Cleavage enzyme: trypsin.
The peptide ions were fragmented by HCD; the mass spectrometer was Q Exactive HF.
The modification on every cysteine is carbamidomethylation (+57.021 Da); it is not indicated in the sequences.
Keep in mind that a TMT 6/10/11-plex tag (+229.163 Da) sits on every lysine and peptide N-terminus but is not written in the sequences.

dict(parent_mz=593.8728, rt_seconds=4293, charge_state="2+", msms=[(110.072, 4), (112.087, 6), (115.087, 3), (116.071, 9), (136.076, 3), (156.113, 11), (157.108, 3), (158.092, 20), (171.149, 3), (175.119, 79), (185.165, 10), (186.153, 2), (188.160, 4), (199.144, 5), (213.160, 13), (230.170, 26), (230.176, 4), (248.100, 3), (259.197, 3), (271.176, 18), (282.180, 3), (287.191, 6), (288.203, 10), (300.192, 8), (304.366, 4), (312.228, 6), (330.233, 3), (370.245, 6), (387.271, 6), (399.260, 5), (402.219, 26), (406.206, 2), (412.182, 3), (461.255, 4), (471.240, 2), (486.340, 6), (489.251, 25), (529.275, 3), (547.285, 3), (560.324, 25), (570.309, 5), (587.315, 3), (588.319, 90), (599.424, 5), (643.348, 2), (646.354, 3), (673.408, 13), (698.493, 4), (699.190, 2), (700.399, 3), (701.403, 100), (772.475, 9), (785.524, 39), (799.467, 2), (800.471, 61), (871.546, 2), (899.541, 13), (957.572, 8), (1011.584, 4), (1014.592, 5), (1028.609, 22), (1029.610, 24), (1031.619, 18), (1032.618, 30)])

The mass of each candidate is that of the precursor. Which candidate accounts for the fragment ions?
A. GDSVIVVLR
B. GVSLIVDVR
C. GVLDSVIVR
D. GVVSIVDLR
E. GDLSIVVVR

Final answer: A, GDSVIVVLR. Matched b and y ions stand at 14 for A, 2 for B, 6 for C, 4 for D and 4 for E.

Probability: 0.99
Peak assignments: 112.087 (immonium R-17); 157.108 (y_1-18); 158.092 (y_1-17); 171.149 (int. VV-28); 175.119 (y_1); 185.165 (int. VI-28); 199.144 (int. VV); 213.160 (int. VI); 230.170 (cleaved tag); 259.197 (a_1); 271.176 (y_2-17); 282.180 (int. SVI-18); 287.191 (b_1); 288.203 (y_2); 300.192 (int. SVI); 312.228 (int. VIV); 370.245 (y_3-17); 387.271 (y_3); 399.260 (int. SVIV); 402.219 (b_2); 461.255 (a_3); 471.240 (b_3-18); 486.340 (y_4); 489.251 (b_3); 560.324 (a_4); 570.309 (b_4-18); 588.319 (b_4); 599.424 (y_5); 673.408 (a_5); 698.493 (y_6); 701.403 (b_5); 772.475 (a_6); 785.524 (y_7); 800.471 (b_6); 871.546 (a_7); 899.541 (b_7)